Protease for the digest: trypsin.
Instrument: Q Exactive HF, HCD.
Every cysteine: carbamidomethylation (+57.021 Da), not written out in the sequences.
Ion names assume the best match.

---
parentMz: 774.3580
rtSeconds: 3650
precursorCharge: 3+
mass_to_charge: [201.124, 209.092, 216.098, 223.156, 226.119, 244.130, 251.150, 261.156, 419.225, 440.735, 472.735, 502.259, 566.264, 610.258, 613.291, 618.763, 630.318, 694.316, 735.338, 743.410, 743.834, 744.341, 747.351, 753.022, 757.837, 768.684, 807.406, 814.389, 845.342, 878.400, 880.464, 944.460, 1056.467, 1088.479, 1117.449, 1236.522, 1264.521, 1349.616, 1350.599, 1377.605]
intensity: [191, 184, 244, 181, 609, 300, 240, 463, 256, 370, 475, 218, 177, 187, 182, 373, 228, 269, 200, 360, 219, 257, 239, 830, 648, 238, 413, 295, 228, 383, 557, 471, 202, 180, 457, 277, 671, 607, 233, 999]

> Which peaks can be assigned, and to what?
y2 = 261.156; y4 = 419.225; y5 = 566.264; y6 = 694.316; y7 = 807.406; y8 = 944.460; y8^2 = 472.735; b2 = 216.098; b7 = 845.342; b10 = 1117.449; b11 = 1264.521; b12 = 1377.605; b13^2 = 757.837; b14^2 = 814.389; b15^2 = 878.400; y2-NH3 = 244.130; y5-CH4SO = 502.259; y6-CH4SO = 630.318; y7-CH4SO = 743.410; y8-CH4SO = 880.464; y8-CH4SO^2 = 440.735; a11 = 1236.522; a12 = 1349.616; prec-CH4SO^3 = 753.022; prec-NH3^3 = 768.684; internal IH-CO = 223.156; internal IH = 251.150

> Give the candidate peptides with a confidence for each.
* TNDQDRDSQGFIHLQM[Oxidation]GTNK (high)